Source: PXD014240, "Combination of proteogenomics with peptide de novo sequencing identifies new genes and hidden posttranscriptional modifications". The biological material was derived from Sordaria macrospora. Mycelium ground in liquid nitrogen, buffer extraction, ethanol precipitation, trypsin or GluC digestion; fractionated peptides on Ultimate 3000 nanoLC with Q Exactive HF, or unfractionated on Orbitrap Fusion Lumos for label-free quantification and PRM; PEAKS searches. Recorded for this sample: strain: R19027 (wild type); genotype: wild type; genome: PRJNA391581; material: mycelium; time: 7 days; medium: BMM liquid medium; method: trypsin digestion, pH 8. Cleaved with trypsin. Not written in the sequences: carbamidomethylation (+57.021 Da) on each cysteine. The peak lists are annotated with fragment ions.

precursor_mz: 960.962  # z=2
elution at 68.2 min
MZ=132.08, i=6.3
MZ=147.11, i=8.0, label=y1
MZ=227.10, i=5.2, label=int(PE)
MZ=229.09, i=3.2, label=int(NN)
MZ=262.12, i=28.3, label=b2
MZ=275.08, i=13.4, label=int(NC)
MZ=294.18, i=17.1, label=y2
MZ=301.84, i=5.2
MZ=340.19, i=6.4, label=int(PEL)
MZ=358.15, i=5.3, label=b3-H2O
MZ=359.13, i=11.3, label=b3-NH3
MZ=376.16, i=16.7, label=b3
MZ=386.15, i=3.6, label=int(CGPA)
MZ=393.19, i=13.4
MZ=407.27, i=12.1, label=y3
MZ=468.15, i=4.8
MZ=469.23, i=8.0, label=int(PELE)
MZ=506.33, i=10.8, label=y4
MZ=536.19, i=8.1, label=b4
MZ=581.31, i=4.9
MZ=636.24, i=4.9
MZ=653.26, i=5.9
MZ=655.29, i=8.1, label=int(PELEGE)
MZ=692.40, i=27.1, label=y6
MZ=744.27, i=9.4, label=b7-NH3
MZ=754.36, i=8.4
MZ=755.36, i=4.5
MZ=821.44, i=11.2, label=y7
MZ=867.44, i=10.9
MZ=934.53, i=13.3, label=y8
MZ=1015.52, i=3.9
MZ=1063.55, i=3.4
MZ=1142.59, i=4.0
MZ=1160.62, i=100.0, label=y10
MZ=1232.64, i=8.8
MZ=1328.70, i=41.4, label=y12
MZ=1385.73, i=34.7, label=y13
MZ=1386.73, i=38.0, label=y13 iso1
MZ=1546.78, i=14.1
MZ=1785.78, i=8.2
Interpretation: FNNCGPAPELEGEVLFK (99%)
Mods: only the fixed ones; Share of listed intensity explained: 80%; Bond coverage: 12 of 16; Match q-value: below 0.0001; Protein: guanosine-diphosphatase (SMACR_02571, A0A8S8ZS18); Species: Sordaria macrospora; Neutral mass: 1919.909 Da; Residues whose order the peaks leave open: F1-N2, P6-A7, P8-E9, G12-E13